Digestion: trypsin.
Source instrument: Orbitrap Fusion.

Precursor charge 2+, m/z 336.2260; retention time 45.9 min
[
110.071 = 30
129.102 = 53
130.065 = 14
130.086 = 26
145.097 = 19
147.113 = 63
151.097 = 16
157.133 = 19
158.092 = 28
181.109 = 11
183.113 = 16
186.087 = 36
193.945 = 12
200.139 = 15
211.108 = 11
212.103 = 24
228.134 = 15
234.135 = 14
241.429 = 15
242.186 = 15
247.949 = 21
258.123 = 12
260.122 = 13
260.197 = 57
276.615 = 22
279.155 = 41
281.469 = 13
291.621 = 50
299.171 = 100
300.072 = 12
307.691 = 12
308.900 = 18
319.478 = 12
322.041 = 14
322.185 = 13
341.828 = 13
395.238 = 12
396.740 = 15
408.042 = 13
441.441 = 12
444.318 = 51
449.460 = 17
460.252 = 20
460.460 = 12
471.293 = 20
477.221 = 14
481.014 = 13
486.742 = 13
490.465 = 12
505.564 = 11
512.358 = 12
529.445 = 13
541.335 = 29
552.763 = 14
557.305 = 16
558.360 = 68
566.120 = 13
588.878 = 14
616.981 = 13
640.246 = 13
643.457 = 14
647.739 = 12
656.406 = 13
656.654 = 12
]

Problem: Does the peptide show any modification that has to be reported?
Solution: None to report.

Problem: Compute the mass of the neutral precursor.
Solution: 670.437 Da, found by subtracting 1.00728 from the m/z and multiplying the difference by 2.

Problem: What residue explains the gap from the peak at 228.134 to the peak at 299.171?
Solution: The observed gap, 71.037, agrees with the residue mass of alanine (A), 71.037.

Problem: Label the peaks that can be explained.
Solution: y1 147.113, y2 260.197, y4 444.318, y6 558.360, b3 228.134, b4 299.171, y1-H2O 129.102, y1-NH3 130.086, y2-H2O 242.186, y6-NH3 541.335, a3 200.139, int. GGA 186.087

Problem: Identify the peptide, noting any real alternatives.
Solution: IGGAILK
Confidence: highly likely, 95%
Not ruled out: none found